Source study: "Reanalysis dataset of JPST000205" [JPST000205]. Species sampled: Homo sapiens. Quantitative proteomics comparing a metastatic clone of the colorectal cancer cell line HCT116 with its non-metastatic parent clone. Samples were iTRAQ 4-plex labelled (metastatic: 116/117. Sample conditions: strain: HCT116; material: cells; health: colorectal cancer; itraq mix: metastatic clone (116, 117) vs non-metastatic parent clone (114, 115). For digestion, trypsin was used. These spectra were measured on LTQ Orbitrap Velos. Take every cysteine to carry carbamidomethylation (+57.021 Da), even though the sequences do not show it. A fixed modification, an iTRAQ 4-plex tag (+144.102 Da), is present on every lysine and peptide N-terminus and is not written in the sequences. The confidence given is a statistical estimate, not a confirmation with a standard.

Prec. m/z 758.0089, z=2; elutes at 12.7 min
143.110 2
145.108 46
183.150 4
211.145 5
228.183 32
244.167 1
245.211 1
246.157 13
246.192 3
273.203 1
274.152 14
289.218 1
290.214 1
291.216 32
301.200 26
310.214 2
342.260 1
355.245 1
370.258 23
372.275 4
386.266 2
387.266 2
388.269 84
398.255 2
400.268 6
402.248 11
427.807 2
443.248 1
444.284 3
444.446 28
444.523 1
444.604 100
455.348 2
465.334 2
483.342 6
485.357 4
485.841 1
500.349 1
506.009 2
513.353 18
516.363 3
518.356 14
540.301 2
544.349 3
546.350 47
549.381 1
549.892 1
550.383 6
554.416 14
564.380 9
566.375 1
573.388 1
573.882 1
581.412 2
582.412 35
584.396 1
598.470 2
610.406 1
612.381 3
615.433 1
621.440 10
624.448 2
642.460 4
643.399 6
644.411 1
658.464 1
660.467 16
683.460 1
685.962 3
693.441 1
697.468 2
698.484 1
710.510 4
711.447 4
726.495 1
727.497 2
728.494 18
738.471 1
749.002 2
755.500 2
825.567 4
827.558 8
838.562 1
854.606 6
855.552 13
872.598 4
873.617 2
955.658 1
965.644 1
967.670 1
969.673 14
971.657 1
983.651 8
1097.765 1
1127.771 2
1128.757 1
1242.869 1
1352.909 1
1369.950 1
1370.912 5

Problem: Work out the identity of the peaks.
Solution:
ion	m/z
cleaved tag	145.11
a1	246.16
y1-H2O	273.20
b1	274.15
y1	291.22
internal PIV	310.21
y2-H2O	370.26
y2	388.27
internal KPI	483.34
internal IVK	485.36
a2	518.36
b2	546.35
b6++	564.38
internal KPIV	582.41
y7++	621.44
y3-H2O	642.46
b3	643.40
y3	660.47
b4-H2O	738.47
parent-H2O++	749.00
a5	827.56
b5	855.55
y6	969.67

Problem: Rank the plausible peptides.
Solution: EKPIVKPK (confidence 0.98)